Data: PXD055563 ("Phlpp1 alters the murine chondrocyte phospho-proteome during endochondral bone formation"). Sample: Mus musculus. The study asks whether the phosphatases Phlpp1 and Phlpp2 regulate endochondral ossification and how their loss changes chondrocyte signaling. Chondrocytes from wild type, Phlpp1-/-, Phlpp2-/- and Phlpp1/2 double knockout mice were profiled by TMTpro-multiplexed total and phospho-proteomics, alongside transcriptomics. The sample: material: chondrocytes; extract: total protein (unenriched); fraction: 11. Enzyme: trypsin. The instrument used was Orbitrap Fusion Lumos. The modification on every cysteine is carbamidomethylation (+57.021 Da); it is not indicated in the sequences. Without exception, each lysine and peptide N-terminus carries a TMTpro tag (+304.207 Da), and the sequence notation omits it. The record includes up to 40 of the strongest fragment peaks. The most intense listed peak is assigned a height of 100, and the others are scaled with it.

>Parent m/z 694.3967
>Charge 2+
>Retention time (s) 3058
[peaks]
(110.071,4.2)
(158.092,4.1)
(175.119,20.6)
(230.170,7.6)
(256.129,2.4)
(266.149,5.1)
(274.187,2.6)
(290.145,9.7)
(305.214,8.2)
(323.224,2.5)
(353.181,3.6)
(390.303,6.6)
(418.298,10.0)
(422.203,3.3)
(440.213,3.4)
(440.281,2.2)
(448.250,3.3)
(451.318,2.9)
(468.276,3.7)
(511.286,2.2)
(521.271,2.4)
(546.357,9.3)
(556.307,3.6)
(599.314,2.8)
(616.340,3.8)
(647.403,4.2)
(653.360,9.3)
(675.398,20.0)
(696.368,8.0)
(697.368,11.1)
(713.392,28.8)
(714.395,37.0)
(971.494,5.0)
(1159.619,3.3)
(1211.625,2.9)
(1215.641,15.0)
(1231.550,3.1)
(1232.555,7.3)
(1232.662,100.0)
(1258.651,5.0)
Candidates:
1. LQEPPASSVR (prob. 99%)
Mods: only the fixed ones | Molecular formula: C54[13C]7H103N15[15N]2O19 | Calculated mass: 1386.7792 Da | Precursor error: -0.2 ppm | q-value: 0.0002 | From protein: Cleavage and polyadenylation specificity factor subunit 1 (Cpsf1, Q9EPU4) | Position in protein: 400-409 | Residues whose order the peaks leave open: P5-A6
What each peak is:
- y1 +R, 175.119
- y2 +V, 274.187
- y4 +SS, 448.250
- y6 +PA, 616.340
- y7 +P, 713.392
- b1 +L, 418.298
- b2 +Q, 546.357
- b3 +E, 675.398
- y1-NH3, 158.092
- y6-NH3, 599.314
- y7-NH3, 696.368
- a1, 390.303
- a3, 647.403
- int(PAS), 256.129
- int(PPA), 266.149
- int(PPAS), 353.181
- int(PPASS), 440.213
- tag ion, 305.214